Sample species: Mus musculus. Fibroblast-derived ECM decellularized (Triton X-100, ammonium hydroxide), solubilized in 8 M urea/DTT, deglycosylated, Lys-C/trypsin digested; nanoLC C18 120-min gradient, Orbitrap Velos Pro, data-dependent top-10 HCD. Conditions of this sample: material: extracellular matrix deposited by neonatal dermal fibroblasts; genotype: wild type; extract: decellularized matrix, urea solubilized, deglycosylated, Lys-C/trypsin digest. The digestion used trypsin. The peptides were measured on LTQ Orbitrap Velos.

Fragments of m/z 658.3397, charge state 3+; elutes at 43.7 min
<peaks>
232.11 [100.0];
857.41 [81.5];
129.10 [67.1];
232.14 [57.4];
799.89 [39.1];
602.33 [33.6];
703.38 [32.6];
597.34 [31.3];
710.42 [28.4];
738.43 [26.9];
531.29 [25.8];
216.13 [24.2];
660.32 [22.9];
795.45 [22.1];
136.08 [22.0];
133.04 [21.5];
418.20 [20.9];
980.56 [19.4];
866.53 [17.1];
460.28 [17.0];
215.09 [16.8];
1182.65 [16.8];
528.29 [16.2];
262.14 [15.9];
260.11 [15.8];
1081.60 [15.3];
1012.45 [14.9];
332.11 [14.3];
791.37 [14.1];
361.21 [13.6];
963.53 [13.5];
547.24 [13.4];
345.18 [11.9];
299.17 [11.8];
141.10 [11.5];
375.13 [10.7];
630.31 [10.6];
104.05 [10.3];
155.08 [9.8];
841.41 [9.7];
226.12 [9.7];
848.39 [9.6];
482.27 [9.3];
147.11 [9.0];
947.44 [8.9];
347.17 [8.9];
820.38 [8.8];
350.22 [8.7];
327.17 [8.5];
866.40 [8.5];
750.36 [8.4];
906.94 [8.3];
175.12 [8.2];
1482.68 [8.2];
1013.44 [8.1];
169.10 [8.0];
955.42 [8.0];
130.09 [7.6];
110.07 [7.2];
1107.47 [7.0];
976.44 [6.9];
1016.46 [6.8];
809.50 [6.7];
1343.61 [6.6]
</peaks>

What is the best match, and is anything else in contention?
SKESDIMTTNGVIHVVDK [near certain, 99%]

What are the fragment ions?
imm. M 104.05
imm. H 110.07
y1-H2O 129.10
y1-NH3 130.09
y1 147.11
b2 216.13
y2 262.14
y5++ 299.17
b3-H2O 327.17
internal ESD 332.11
b3 345.18
internal VIH 350.22
y3 361.21
y4 460.28
y9-NH3++ 482.27
b5 547.24
y5 597.34
b6 660.32
y6 710.42
b7 791.37
y9-NH3 963.53
b9-NH3 976.44
y9 980.56
y10 1081.60
y11 1182.65

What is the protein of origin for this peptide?
Periostin (Postn, Q62009), residues 611 to 628.